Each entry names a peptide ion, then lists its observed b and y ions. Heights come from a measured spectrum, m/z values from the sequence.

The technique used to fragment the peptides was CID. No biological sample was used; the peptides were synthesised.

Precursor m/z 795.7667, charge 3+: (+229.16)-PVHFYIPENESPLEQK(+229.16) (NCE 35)
282.179(3%) [b3^2+]
355.713(5%) [b4^2+]
376.276(11%) [y1]
422.260(14%) [y5^2+]
426.291(4%) [b2]
437.245(25%) [b5^2+]
465.777(3%) [y6^2+]
493.787(11%) [b6^2+]
504.334(15%) [y2]
542.313(1%) [b7^2+]
563.350(8%) [b3]
587.319(2%) [y8^2+]
606.834(4%) [b8^2+]
633.377(14%) [y3]
651.841(1%) [y9^2+]
663.856(8%) [b9^2+]
700.367(100%) [y10^2+]
710.419(7%) [b4]
728.377(33%) [b10^2+]
746.461(7%) [y4]
756.909(5%) [y11^2+]
771.893(38%) [b11^2+]
820.420(4%) [b12^2+]
843.514(48%) [y5]
873.482(11%) [b5]
876.962(4%) [b13^2+]
911.975(1%) [y13^2+]
930.546(21%) [y6]
941.483(21%) [b14^2+]
980.504(1%) [y14^2+]
986.566(74%) [b6]
1005.512(13%) [b15^2+]
1059.588(4%) [y7]
1173.631(4%) [y8]
1212.661(3%) [b8]
1399.727(11%) [y10]
1455.747(2%) [b10]
1542.779(4%) [b11]

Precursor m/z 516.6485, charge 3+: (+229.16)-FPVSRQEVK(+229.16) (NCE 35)
188.642(2%) [y1^2+]
376.276(31%) [y1]
377.239(40%) [b1]
408.750(41%) [b5^2+]
444.777(2%) [y5^2+]
472.779(7%) [b6^2+]
474.291(2%) [b2]
475.344(39%) [y2]
488.293(2%) [y6^2+]
537.301(41%) [b7^2+]
573.360(20%) [b3]
586.353(100%) [y8^2+]
604.387(12%) [y3]
660.392(27%) [b4]
732.445(16%) [y4]
816.493(1%) [b5]

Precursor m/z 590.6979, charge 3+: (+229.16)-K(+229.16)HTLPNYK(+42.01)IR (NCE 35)
175.119(4%) [y1]
288.203(2%) [y2]
294.218(9%) [b1^2+]
362.747(20%) [b2^2+]
368.211(1%) [y5^2+]
413.271(52%) [b3^2+]
416.737(9%) [y6^2+]
458.309(5%) [y3]
469.813(63%) [b4^2+]
473.279(3%) [y7^2+]
518.339(3%) [b5^2+]
523.803(3%) [y8^2+]
575.361(7%) [b6^2+]
621.372(5%) [y4]
656.893(10%) [b7^2+]
724.487(5%) [b2]
735.415(15%) [y5]
741.945(35%) [b8^2+]
798.487(32%) [b9^2+]
825.535(2%) [b3]
832.468(100%) [y6]
938.619(8%) [b4]
945.552(18%) [y7]
1046.599(10%) [y8]
1183.658(7%) [y9]

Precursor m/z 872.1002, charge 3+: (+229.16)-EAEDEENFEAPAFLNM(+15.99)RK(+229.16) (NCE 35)
559.292(33%) [b3]
646.871(67%) [y9^2+]
674.319(100%) [b4]
803.362(33%) [b5]
841.948(33%) [y12^2+]
932.405(33%) [b6]
970.991(67%) [y14^2+]
1046.448(67%) [b7]
1221.698(33%) [y8]
1322.559(67%) [b9]
1393.596(33%) [b10]

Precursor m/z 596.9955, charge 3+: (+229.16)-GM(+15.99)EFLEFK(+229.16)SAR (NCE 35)
175.119(5%) [y1]
246.156(2%) [y2]
287.192(2%) [b1]
333.188(5%) [y3]
419.261(100%) [y5^2+]
434.227(1%) [b2]
483.782(7%) [y6^2+]
540.324(5%) [y7^2+]
563.270(17%) [b3]
613.858(62%) [y8^2+]
678.380(3%) [y9^2+]
690.446(2%) [y4]
710.338(9%) [b4]
728.899(22%) [b8^2+]
751.897(2%) [y10^2+]
772.415(14%) [b9^2+]
807.934(56%) [b10^2+]
823.422(3%) [b5]
837.514(3%) [y5]
952.465(16%) [b6]
966.557(3%) [y6]

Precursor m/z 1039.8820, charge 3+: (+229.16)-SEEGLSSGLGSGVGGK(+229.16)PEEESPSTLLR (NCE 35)
317.202(2%) [b1]
401.287(1%) [y3]
446.245(9%) [b2]
502.335(1%) [y4]
575.287(16%) [b3]
629.320(1%) [y11^2+]
632.309(12%) [b4]
686.420(12%) [y6]
745.393(19%) [b5]
773.452(34%) [y7]
807.949(7%) [y12^2+]
832.425(11%) [b6]
836.459(7%) [y13^2+]
864.970(20%) [y14^2+]
902.494(18%) [y8]
914.504(6%) [y15^2+]
919.457(8%) [b7]
931.007(100%) [b16^2+]
943.015(12%) [y16^2+]
976.478(13%) [b8]
979.533(2%) [b17^2+]
986.531(14%) [y17^2+]
1015.042(20%) [y18^2+]
1031.537(8%) [y9]
1044.055(9%) [b18^2+]
1071.584(6%) [y19^2+]
1089.562(15%) [b9]
1100.095(12%) [y20^2+]
1108.576(14%) [b19^2+]
1143.611(19%) [y21^2+]
1146.584(8%) [b10]
1160.579(4%) [y10]
1173.097(44%) [b20^2+]
1187.127(29%) [y22^2+]
1216.613(13%) [b21^2+]
1233.616(7%) [b11]
1243.669(4%) [y23^2+]
1257.632(91%) [y11]
1272.179(45%) [y24^2+]
1290.637(10%) [b12]
1308.656(5%) [b23^2+]
1336.701(12%) [y25^2+]
1359.180(6%) [b24^2+]
1389.706(15%) [b13]
1401.222(12%) [y26^2+]
1415.722(13%) [b25^2+]
1446.727(8%) [b14]
1472.264(31%) [b26^2+]
1503.749(5%) [b15]
1614.890(2%) [y12]
1671.911(3%) [y13]
1728.933(10%) [y14]
1828.001(1%) [y15]
1861.007(3%) [b16]
1885.023(1%) [y16]

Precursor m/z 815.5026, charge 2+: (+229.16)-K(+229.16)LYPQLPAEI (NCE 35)
429.234(26%) [y4]
542.318(6%) [y5]
544.847(50%) [b5^2+]
587.428(20%) [b1]
601.389(100%) [b6^2+]
649.915(5%) [b7^2+]
685.434(36%) [b8^2+]
700.512(8%) [b2]
749.955(65%) [b9^2+]
767.430(19%) [y7]
863.576(44%) [b3]
930.493(4%) [y8]
1043.577(1%) [y9]
1088.687(15%) [b5]
1201.771(67%) [b6]

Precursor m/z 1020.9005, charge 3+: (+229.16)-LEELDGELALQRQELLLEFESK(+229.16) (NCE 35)
343.254(3%) [b1]
376.276(5%) [y1]
463.308(11%) [y2]
472.297(8%) [b2]
592.350(5%) [y3]
601.339(10%) [b3]
668.882(9%) [y9^2+]
714.424(6%) [b4]
732.911(1%) [y10^2+]
739.419(19%) [y4]
798.943(10%) [b12^2+]
810.962(5%) [y11^2+]
829.450(56%) [b5]
862.973(5%) [b13^2+]
868.461(13%) [y5]
874.991(3%) [y12^2+]
886.472(8%) [b6]
927.494(21%) [b14^2+]
931.533(12%) [y13^2+]
967.051(18%) [y14^2+]
981.545(15%) [y6]
984.036(16%) [b15^2+]
1023.593(2%) [y15^2+]
1040.578(15%) [b16^2+]
1088.115(3%) [y16^2+]
1094.630(8%) [y7]
1097.120(15%) [b17^2+]
1116.625(100%) [y17^2+]
1128.599(6%) [b8]
1161.641(25%) [b18^2+]
1174.139(5%) [y18^2+]
1199.636(8%) [b9]
1207.714(11%) [y8]
1230.681(15%) [y19^2+]
1235.176(9%) [b19^2+]
1295.202(14%) [y20^2+]
1299.697(21%) [b20^2+]
1312.720(5%) [b10]
1336.756(3%) [y9]
1343.213(8%) [b21^2+]
1359.724(16%) [y21^2+]
1440.778(3%) [b11]
1464.815(4%) [y10]